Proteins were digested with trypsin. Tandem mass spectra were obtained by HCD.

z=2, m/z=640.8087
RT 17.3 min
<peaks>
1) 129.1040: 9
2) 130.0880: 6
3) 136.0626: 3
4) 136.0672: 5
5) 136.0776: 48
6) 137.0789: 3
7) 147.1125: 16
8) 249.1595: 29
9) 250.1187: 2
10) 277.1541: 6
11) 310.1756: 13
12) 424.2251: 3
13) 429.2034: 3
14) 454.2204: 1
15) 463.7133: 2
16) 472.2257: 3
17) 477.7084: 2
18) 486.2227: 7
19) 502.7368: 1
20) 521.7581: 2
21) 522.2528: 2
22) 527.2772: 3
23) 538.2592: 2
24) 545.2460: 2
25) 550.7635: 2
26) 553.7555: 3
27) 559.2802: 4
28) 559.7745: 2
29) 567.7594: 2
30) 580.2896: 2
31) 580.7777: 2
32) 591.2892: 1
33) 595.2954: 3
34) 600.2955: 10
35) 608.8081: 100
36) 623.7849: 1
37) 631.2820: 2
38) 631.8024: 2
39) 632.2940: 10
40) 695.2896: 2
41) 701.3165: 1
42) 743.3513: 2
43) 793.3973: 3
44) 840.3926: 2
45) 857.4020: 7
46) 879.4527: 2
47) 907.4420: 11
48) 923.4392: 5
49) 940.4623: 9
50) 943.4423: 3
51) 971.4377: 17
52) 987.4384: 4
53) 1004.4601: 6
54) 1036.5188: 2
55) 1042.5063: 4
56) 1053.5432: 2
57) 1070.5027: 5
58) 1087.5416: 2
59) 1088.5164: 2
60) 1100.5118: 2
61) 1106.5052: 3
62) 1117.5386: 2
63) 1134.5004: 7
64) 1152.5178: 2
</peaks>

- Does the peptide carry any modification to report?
  Yes, the following: oxidation on M3.

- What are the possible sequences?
  * YIM[+15.9949]RYNNYK [99%]

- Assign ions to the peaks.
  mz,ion
608.8081,p-CH4SO++
136.0776,imm. Y
249.1595,a2+
971.4377,b7+
147.1125,y1+
310.1756,y2+
907.4420,b7-CH4SO+
632.2940,p-NH3++
940.4623,y7-CH4SO+
857.4020,b6+
486.2227,b7++
1134.5004,b8+
130.0880,y1-NH3+
277.1541,b2+
1004.4601,y7+
1070.5027,b8-CH4SO+
987.4384,y7-NH3+
559.2802,y8++
527.2772,y8-CH4SO++
424.2251,y3+
1106.5052,a8+
793.3973,b6-CH4SO+
943.4423,a7+
429.2034,b6++
137.0789,imm. Y iso1
550.7635,y8-NH3++
631.8024,p-H2O++
840.3926,y6-NH3+
538.2592,y4+
1117.5386,y8+
477.7084,b7-NH3++
1100.5118,y8-NH3+
1053.5432,y8-CH4SO+
580.2896,b4+
567.7594,b8++
743.3513,b5+
701.3165,y5+
502.7368,y7++

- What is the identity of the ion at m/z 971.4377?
  For m/z 971.4377, the assignment is b7+: the first 7 residues (YIMRYNN), charge 1+.

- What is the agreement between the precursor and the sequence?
  The calculated m/z comes out at 640.8082, for an error of +0.7 ppm.

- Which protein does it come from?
  Phospholipase B-like 1 (PLBD1, Q6P4A8), residues 452 to 460.

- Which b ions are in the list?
  b2, b4, b5, b6, b7 and b8.